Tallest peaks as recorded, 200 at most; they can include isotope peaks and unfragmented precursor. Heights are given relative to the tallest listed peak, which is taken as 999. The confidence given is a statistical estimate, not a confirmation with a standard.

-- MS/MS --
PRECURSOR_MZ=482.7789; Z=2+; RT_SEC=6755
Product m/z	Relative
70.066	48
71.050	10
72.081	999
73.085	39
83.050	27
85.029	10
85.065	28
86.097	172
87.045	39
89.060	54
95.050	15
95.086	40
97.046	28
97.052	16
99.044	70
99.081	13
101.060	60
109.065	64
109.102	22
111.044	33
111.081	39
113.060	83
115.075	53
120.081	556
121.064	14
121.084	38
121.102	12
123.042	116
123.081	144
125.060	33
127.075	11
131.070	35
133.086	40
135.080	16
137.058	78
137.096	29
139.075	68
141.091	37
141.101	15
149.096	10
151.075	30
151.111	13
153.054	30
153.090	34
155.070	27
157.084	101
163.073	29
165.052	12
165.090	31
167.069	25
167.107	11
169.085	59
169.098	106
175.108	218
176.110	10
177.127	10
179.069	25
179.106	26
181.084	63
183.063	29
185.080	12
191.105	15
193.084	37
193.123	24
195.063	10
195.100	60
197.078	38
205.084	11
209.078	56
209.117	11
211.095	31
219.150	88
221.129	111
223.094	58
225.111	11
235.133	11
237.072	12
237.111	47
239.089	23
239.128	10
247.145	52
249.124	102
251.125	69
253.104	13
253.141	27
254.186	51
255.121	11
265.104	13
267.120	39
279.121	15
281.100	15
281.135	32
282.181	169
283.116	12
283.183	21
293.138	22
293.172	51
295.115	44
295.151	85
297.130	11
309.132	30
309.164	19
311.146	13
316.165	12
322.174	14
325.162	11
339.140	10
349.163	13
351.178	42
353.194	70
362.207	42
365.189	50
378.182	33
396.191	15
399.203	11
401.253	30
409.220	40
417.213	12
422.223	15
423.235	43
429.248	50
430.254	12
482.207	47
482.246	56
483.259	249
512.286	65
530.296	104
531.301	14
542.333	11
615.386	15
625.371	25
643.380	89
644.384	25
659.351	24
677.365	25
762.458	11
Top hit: TFLPAIFVG
P(correct): 0.40
Identified fragments:
ion	m/z
imm(P)	70.066
imm(V)	72.081
imm(V) isotope	73.085
imm(L/I)	86.097
imm(F)	120.081
imm(F) isotope	121.084
int PA-CO	141.101
int PA	169.098
y2	175.108
y2 isotope	176.110
int FV-CO	219.150
a2	221.129
int FV	247.145
b2	249.124
int LPA	282.181
int LPA isotope	283.183
y3	322.174
b3	362.207
int FLPA	429.248
int FLPA isotope	430.254
b5-H2O	512.286
b5	530.296
b5 isotope	531.301
a6	615.386
b6-H2O	625.371
b6	643.380
b6 isotope	644.384

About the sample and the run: Sample origin: Giardia lamblia ATCC 50803. Experimental condition: material: trophozoite cells; medium: TYI-S-33; strain: WB-C6; genotype: parental, metronidazole sensitive. The digesting enzyme was trypsin. How were the spectra acquired? On Q Exactive Plus, using HCD.